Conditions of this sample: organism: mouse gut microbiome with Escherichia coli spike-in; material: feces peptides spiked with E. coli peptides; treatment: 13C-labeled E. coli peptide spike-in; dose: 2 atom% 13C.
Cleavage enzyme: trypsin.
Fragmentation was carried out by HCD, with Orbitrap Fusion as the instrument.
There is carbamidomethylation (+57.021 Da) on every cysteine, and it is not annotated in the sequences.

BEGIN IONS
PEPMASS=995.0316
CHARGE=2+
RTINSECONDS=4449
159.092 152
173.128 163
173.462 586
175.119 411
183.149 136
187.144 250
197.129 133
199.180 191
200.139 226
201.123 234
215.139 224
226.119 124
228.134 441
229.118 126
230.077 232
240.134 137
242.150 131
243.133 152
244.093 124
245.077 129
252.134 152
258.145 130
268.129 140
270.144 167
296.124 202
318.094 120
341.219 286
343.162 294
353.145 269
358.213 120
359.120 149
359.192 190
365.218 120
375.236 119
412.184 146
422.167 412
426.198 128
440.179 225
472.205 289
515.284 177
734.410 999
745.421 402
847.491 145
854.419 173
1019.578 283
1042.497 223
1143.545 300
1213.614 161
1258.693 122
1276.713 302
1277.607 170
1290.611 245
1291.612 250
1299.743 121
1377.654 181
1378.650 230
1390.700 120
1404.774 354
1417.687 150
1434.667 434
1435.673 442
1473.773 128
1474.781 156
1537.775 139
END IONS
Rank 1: LNDELGAGSITALPFIETK - fairly confident
Formula: C89H145N21O30
Share of listed intensity explained: 29%
Bond coverage: 8 of 18
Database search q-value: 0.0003
Order taken from the database: L1-N2, G6-A7, G8-I10, T11-A12, P14-K19
Peak assignments: 734.410 -> y6, 228.134 -> b2, 1404.774 -> y14, 1276.713 -> y12, 343.162 -> b3, 472.205 -> b4, 1019.578 -> y9, 200.139 -> a2, 359.192 -> y3-H2O, 359.120 -> internal NDE, 847.491 -> y7, 240.134 -> internal GSI-H2O, 242.150 -> internal LGA, 258.145 -> internal GSI, 358.213 -> internal LPF